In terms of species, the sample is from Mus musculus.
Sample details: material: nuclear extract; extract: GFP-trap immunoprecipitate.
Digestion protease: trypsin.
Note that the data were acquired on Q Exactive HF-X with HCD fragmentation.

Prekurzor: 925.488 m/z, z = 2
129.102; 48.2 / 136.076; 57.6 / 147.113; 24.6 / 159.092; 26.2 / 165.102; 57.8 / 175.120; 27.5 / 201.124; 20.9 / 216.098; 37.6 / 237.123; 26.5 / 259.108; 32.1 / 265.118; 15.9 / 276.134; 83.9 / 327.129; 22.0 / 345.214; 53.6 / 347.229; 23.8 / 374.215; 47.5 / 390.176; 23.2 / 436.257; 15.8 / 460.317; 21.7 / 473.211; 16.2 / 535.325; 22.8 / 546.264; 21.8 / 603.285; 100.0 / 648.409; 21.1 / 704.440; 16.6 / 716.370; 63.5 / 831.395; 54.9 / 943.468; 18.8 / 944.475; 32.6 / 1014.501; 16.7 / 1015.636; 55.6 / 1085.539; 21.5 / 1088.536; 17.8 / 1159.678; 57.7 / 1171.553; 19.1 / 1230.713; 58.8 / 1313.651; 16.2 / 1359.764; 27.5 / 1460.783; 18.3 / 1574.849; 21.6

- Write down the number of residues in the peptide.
  Number of residues: 17.

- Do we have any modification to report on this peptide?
  No, nothing to report.

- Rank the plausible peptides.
  * FQNTEAGSPTIMLLSLK, 99%

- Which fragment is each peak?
  y1-H2O (129.102), y1 (147.113), internal AGS (216.098), b2-NH3 (259.108), b2 (276.134), y3 (347.229), b3 (390.176), y4 (460.317), b4-H2O (473.211), y6 (704.440), y9 (1015.636), y11 (1159.678), y12 (1230.713), y13 (1359.764), y15 (1574.849)